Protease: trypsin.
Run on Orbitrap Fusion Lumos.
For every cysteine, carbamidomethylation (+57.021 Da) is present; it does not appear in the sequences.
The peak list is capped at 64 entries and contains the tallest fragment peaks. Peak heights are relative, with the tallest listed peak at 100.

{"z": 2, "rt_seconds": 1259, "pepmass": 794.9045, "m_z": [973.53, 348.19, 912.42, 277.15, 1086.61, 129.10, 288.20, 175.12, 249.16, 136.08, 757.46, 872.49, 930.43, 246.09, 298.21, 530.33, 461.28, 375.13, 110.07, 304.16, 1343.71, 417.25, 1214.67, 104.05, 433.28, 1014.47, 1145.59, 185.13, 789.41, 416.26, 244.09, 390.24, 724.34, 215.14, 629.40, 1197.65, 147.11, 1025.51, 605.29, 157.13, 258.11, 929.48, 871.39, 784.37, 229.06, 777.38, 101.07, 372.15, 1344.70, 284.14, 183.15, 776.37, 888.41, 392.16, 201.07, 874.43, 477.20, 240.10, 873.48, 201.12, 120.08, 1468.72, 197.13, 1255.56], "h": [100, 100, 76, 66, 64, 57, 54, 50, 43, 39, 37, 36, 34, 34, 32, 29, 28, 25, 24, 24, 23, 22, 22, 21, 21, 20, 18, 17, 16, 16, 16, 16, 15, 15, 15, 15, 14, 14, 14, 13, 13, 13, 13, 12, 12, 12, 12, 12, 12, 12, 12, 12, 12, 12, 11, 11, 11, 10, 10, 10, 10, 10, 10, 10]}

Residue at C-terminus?
Arginine, i.e. R.

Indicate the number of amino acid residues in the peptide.
Peptide length = 13 residues.

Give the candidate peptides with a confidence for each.
MNEQLTDQVLIER (very high, 99%)

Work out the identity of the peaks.
973.53	y8
1086.61	y9
175.12	y1
757.46	y6
872.49	y7
246.09	b2
530.33	y4
375.13	b3
304.16	y2
1343.71	y11
417.25	y3
1214.67	y10
104.05	imm M
629.40	y5
1197.65	y10-NH3
229.06	b2-NH3
101.07	imm Q
372.15	int. NEQ

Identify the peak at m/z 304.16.
The signal at m/z 304.16 corresponds to y2, namely the last 2 residues (ER), charge 1+.